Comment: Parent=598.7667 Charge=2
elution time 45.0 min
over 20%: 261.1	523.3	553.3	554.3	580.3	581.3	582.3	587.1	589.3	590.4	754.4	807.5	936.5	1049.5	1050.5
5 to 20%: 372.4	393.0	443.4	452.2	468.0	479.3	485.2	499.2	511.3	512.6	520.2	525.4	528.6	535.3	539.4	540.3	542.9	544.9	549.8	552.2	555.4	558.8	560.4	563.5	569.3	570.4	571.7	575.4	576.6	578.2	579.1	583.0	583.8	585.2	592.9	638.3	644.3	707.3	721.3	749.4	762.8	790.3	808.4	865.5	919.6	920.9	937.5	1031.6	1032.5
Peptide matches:
#1 ALEESNYELE	99%
Mods: none
Chemical formula: C51H77N11O22
Calculated mass: 1195.5245 Da
Explained intensity: 29%
Species: Homo sapiens
Measured neutral mass: 1195.519 Da
Termini: one end was not made by the enzyme
Identified fragments:
- y2+, 261.1
- b4+, 443.4
- y4+, 553.3
- precursor-H2O++, 589.3
- b6+, 644.3
- y6+, 754.4
- b7+, 807.5
- b7+ iso1, 808.4
- b8+, 936.5
- b8+ iso1, 937.5
- b9+, 1049.5
- b9+ iso1, 1050.5

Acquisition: Sample origin: Homo sapiens. The proteins were cleaved with trypsin. Instrument: LTQ Orbitrap Velos; fragmentation: CID. Fragments were measured at unit resolution, so match them within 0.5 m/z.